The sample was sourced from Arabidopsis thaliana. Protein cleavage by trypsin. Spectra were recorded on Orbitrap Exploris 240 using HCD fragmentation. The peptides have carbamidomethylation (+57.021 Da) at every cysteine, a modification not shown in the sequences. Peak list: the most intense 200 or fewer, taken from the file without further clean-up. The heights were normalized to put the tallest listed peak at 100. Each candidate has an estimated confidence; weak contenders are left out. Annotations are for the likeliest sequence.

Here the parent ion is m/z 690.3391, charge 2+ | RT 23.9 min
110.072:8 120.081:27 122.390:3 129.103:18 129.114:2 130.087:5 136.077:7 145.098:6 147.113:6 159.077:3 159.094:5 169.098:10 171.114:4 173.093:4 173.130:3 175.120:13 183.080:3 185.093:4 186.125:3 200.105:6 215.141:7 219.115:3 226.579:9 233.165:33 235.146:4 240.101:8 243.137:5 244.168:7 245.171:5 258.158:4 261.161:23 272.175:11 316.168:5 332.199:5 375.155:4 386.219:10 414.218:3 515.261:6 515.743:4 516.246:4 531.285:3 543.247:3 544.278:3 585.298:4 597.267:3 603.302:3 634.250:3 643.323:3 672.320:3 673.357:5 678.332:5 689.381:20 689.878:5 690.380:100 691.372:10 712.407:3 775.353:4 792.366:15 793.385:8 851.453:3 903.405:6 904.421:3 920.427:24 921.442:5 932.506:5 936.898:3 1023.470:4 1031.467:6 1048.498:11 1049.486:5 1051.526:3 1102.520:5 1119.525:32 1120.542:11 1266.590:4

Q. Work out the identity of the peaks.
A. 175.120 -> y1 | 272.175 -> y2 | 386.219 -> y3 | 515.261 -> y4 | 678.332 -> y5 | 792.366 -> y6 | 920.427 -> y7 | 1048.498 -> y8 | 1119.525 -> y9 | 1266.590 -> y10 | 261.161 -> b2 | 332.199 -> b3 | 775.353 -> y6-17 | 903.405 -> y7-17 | 1031.467 -> y8-17 | 515.743 -> y8-18^2 | 233.165 -> a2 | 200.105 -> int(AQ) | 219.115 -> int(FA) | 120.081 -> F immonium | 129.114 -> R immonium | 136.077 -> Y immonium | 516.246 -> y8-18^2 iso1

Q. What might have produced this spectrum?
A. IFAQQNYENPR - 99%

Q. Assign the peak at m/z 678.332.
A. m/z: 678.332 | Ion: y5 | Description: the last 5 residues (YENPR), charge 1+

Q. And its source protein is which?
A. Cytochrome f (petA, P56771), residues 38 to 48.